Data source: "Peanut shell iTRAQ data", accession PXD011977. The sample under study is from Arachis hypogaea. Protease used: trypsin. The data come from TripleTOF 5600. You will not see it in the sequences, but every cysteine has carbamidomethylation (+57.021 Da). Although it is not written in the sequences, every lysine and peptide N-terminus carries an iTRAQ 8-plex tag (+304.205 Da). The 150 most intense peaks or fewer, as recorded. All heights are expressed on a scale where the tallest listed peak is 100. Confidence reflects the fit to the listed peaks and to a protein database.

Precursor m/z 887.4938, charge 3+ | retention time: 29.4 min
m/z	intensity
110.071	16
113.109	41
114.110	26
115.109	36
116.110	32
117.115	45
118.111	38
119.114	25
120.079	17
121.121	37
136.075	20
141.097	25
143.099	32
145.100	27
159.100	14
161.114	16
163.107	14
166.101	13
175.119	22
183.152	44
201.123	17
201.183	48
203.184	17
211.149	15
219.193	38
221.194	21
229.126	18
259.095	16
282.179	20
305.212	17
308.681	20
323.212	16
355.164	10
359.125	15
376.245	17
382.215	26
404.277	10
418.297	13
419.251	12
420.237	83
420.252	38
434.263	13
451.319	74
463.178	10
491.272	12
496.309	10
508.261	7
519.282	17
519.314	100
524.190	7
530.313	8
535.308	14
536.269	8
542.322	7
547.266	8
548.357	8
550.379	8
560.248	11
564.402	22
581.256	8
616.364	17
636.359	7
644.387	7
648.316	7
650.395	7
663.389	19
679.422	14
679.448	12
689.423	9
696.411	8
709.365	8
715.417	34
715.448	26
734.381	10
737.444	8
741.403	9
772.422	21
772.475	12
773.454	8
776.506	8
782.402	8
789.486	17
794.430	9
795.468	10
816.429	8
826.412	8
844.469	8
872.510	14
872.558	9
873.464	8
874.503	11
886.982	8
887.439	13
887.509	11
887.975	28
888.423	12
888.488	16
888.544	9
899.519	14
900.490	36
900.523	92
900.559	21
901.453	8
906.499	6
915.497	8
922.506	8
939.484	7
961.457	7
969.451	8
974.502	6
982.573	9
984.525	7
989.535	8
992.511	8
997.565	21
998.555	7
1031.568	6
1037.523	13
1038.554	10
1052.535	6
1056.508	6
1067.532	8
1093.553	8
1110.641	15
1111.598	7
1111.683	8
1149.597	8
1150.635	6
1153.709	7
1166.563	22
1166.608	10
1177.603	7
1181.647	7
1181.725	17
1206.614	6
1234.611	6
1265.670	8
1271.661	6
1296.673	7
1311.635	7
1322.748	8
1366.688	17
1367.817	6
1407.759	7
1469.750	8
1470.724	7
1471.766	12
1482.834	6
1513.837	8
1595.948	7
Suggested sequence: DVPVGQPIAITVEDQDDIK
Certainty: confident, 99%
Elemental formula: C103[13C]14H194N28[15N]2O39; Monoisotopic mass: 2659.4530 Da; Bond coverage: 15 of 18; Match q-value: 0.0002; Protein: Acetyltransferase component of pyruvate dehydrogenase complex (Ahy_B09g098673, A0A444XRV9); Protein positions: 145-163; Species: Arachis hypogaea; Measured neutral mass: 2659.460 Da
Annotated peaks: [(451.319, "y1 +K"), (564.402, "y2 +I"), (679.422, "y3 +D"), (922.506, "y5 +QD"), (1037.523, "y6 +D"), (519.282, "y6++"), (1166.563, "y7 +E"), (1265.670, "y8 +V"), (1366.688, "y9 +T"), (420.237, "b1 +D"), (519.314, "b2 +V"), (616.364, "b3 +P"), (715.417, "b4 +V"), (900.523, "b6 +GQ"), (997.565, "b7 +P"), (1110.641, "b8 +I"), (872.510, "a6"), (282.179, "internal-PIA"), (496.309, "internal-PIAIT"), (305.212, "tag ion"), (113.109, "tag reporter"), (114.110, "tag reporter"), (115.109, "tag reporter"), (116.110, "tag reporter"), (117.115, "tag reporter"), (118.111, "tag reporter"), (119.114, "tag reporter"), (121.121, "tag reporter")]